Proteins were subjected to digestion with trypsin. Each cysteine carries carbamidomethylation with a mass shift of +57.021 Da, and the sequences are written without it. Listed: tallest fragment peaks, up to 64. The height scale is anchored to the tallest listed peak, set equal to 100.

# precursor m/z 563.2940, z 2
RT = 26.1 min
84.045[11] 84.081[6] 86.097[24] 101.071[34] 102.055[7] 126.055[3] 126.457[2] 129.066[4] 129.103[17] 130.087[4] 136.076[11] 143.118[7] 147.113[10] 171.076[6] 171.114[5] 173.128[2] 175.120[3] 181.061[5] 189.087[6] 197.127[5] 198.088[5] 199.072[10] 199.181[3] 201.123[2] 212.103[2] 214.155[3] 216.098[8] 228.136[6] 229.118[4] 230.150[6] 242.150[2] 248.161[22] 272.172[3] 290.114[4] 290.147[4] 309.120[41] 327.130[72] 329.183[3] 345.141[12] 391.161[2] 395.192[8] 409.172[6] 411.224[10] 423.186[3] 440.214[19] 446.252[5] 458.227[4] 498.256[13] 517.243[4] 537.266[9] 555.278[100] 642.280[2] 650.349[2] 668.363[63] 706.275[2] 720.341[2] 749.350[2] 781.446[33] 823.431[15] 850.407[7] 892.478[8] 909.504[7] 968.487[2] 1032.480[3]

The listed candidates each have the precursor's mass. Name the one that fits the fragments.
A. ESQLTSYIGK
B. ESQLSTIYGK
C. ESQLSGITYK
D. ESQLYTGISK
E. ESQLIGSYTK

E = ESQLIGSYTK.

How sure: very strong, 99%
Fragment assignments:
Imm-E-H2O 84.05
Imm-K-NH3 84.08
Imm-L/I 86.10
Imm-Q 101.07
a1+ 102.06
y1-H2O+ 129.10
y1-NH3+ 130.09
Imm-Y 136.08
int IG-CO 143.12
y1+ 147.11
int IG 171.11
a2+ 189.09
int SQ-H2O 198.09
b2-H2O+ 199.07
int QL-CO 214.16
int SQ 216.10
y2-H2O+ 230.15
int QL 242.15
y2+ 248.16
b3-H2O+ 327.13
int SQL 329.18
b3+ 345.14
int GSYT 409.17
y3+ 411.22
b4-H2O+ 440.21
y8-H2O++ 446.25
b4+ 458.23
y4+ 498.26
y5-H2O+ 537.27
y5+ 555.28
y6-H2O+ 650.35
y6+ 668.36
y7+ 781.45
y8-NH3+ 892.48
y8+ 909.50